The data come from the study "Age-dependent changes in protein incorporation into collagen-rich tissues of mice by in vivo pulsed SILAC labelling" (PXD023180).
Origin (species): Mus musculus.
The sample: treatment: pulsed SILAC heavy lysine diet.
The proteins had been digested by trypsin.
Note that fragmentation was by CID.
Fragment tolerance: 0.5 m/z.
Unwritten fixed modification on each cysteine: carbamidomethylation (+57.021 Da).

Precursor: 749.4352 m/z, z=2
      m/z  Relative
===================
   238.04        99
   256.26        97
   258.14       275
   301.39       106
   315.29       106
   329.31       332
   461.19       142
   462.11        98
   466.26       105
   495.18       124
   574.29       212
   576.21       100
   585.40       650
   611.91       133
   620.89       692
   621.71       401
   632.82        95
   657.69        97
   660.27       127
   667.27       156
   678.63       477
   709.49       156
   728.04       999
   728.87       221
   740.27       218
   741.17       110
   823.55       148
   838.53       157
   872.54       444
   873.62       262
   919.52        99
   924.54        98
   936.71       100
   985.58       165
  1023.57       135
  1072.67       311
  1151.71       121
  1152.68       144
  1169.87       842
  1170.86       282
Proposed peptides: {"[Carbamyl]-VDAPSLKGLINLSK": 0.80}
Annotation: b2 258.14, b3 329.31, y4 461.19, b5-H2O 495.18, y5 574.29, y11 2+ 585.40, y12 2+ 620.89, b12 2+ 632.82, y13 2+ 678.63, precursor-H2O 2+ 740.27, y8 872.54, y8 13C 873.62, b9 924.54, y9 985.58, y10 1072.67, b11 1151.71, y11-NH3 1152.68, y11 1169.87, y11 13C 1170.86